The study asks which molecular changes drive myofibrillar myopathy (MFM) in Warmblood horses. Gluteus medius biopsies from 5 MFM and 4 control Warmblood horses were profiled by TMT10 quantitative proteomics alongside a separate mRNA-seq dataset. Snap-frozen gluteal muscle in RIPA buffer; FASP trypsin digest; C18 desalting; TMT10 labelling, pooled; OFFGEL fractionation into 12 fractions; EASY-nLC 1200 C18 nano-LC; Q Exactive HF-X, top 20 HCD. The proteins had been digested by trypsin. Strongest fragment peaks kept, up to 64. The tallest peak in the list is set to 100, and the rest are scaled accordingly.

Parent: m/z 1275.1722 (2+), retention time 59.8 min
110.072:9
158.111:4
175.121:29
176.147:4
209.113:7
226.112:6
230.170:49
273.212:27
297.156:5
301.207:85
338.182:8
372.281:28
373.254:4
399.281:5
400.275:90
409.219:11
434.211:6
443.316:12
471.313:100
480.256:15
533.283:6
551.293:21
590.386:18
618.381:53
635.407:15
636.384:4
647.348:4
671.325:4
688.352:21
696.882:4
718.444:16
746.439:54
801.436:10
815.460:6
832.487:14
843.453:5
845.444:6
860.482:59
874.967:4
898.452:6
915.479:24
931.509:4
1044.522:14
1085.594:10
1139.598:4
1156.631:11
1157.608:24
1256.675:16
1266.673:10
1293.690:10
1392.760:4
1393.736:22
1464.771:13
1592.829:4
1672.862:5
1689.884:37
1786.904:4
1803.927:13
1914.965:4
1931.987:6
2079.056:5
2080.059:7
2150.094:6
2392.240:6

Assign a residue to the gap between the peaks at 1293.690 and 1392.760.
Gap: 99.070 | Match: valine (V) | Residue mass: 99.068

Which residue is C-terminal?
Arginine, symbol R.

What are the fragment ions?
y1 +R 175.121; y2 +Y 338.182; y3 +A 409.219; y4 +A 480.256; y5 +A 551.293; y6 +H 688.352; y7 +L 801.436; y8 +N 915.479; y9 +E 1044.522; y10 +I 1157.608; y11 +V 1256.675; y12 +H 1393.736; y13 +A 1464.771; y14 +Q 1592.829; y15 +P 1689.884; y15^2+ 845.444; y16 +N 1803.927; y17 +Q 1931.987; y18 +F 2079.056; y19 +A 2150.094; b1 +(tmt)-A 301.207; b2 +V 400.275; b3 +A 471.313; b4 +F 618.381; b5 +Q 746.439; b6 +N 860.482; b8 +PQ 1085.594; b9 +A 1156.631; b10 +H 1293.690; b10^2+ 647.348; b11 +V 1392.760; b11^2+ 696.882; b14^2+ +IEN 874.967; b15^2+ +L 931.509; y6-NH3 671.325; y8-NH3 898.452; y15-NH3 1672.862; y16-NH3 1786.904; y17-NH3 1914.965; b6-NH3 843.453; b9-NH3 1139.598; a1 273.212; a2 372.281; a3 443.316; a4 590.386; a5 718.444; a6 832.487; precursor-NH3^2+ 1266.673; int PQA 297.156; int PQAH 434.211; int PQAHV 533.283; H immonium 110.072; cleaved tag 230.170; y18 isotope 2080.059

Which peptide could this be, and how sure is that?
  (tmt)-AVAFQNPQAHVIENLHAAAYR | 99%

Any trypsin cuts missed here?
No site was missed.

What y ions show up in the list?
y1, y2, y3, y4, y5, y6, y7, y8, y9, y10, y11, y12, y13, y14, y15, y16, y17, y18 and y19.

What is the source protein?
Ubiquinol-cytochrome c reductase core protein 2 (UQCRC2, A0A3Q2HD59), residues 163 to 183 (not unique: other genes encoding it, 1).